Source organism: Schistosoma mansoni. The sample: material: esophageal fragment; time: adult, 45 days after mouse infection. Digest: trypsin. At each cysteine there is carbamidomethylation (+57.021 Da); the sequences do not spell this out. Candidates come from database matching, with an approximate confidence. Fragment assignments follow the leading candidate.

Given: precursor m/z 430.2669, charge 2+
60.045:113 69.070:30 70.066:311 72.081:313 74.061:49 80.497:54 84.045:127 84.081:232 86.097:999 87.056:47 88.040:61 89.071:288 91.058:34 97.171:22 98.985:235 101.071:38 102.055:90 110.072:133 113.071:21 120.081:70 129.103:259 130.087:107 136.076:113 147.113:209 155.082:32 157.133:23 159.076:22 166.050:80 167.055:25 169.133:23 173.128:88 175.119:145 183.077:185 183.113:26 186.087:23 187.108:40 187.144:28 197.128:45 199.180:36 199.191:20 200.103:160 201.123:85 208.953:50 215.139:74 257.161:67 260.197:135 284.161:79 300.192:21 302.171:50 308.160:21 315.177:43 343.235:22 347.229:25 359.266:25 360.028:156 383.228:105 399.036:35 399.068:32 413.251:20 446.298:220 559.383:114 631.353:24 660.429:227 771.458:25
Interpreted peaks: 147.113 y1 +K, 260.197 y2 +L, 359.266 y3 +V, 446.298 y4 +S, 559.383 y5 +I, 660.429 y6 +T, 200.103 b2 +AQ, 129.103 y1-H2O, 130.087 y1-NH3, 215.139 y4-NH3^2, 771.458 y7-NH3, 183.077 b2-NH3, 173.128 internal IS-CO, 183.113 internal IS-H2O, 187.108 internal SV, 201.123 internal IS, 284.161 internal TIS-H2O, 300.192 internal ISV, 302.171 internal TIS, 60.045 immonium S, 72.081 immonium V, 74.061 immonium T, 84.045 immonium Q-NH3, 84.081 immonium K-NH3, 86.097 immonium L/I, 101.071 immonium Q
Peptide: AQTISVLK - secure
Chemical formula: C38H70N10O12; Calculated monoisotopic mass: 858.5175 Da; Mass error: +2.1 ppm; Stretches of unproven order: A1-Q2